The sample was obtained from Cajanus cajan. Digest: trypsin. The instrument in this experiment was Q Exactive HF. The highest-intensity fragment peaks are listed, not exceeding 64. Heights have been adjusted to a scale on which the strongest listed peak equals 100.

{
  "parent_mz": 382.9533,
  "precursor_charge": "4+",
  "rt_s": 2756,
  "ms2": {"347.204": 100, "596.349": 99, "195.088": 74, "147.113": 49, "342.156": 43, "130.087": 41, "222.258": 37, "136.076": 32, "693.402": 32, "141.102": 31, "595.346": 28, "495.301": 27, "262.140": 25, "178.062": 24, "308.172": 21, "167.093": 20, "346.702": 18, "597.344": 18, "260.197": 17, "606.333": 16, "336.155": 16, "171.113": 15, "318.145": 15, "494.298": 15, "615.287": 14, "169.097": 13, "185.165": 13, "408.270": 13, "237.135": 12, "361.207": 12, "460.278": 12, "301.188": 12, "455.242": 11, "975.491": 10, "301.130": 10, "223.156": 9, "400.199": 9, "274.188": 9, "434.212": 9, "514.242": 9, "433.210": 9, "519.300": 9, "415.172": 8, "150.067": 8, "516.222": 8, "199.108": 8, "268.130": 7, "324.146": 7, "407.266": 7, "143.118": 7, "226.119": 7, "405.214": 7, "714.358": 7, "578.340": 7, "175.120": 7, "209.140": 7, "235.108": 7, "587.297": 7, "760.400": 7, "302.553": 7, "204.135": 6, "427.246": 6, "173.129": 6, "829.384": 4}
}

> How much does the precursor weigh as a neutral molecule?
1527.784 Da, i.e. (m/z − 1.00728) × 4.

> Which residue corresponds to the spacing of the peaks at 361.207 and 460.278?
The spacing comes out at 99.071. That corresponds to valine (V), residue mass 99.068.

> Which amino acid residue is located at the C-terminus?
That is lysine (K).

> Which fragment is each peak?
y1 +K: 147.113
y2 +D: 262.140
y3 +V: 361.207
y4 +V: 460.278
y6 +YH: 760.400
y8 +TN: 975.491
b3 +FGH: 342.156
b4 +I: 455.242
y1-NH3: 130.087
b3-H2O: 324.146
a4: 427.246
int(GHI): 308.172
int(YHV): 400.199
int(NYH): 415.172
int(NYHV): 514.242
int(TNYH): 516.222
immonium Y: 136.076

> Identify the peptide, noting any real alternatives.
FGHIVTNYHVVDK, very high, 99%